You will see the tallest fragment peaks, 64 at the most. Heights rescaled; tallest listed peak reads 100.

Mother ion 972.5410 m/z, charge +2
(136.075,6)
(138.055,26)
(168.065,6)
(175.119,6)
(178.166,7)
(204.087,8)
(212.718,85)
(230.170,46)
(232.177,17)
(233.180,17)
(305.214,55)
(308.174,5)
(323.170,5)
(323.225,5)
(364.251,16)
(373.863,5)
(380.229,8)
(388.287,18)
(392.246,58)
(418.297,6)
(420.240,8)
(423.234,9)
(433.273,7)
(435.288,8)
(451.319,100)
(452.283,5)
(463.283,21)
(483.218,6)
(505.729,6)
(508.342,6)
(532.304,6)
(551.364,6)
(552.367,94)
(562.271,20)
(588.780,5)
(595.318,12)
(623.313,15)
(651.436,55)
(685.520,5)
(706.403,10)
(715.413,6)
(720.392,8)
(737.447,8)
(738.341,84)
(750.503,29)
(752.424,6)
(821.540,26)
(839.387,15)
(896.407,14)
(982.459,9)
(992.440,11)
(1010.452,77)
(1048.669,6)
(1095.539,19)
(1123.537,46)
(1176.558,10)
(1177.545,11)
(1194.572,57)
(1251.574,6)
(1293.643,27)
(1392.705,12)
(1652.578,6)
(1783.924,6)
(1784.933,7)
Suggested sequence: [TMTpro]-SAC[Carbamidomethyl]DTGNLAVVTK[TMTpro] - very strong
Chemical formula: C70[13C]14H144N18[15N]4O27S
Mass error: +1.6 ppm
Explained intensity: 67%
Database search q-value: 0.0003
Observed mass: 1943.067 Da
Fragment assignments: cleaved tag (305.214), a1+ (364.251), b1+ (392.246), a2+ (435.288), y1+ (451.319), b2+ (463.283), y2+ (552.367), a3+ (595.318), b3+ (623.313), y3+ (651.436), b4+ (738.341), y4+ (750.503), y5+ (821.540), b5+ (839.387), b6+ (896.407), a7+ (982.459), b7-H2O+ (992.440), b7+ (1010.452), y7+ (1048.669), a8+ (1095.539), b8+ (1123.537), b9-H2O+ (1176.558), b9-NH3+ (1177.545), b9+ (1194.572), b10+ (1293.643), b11+ (1392.705)

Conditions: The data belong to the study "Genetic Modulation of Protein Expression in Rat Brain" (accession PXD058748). The sample derives from Rattus norvegicus. Recorded for this sample: material: whole brain. Protease for the digest: trypsin. MS instrument: Orbitrap Fusion | fragmentation: HCD.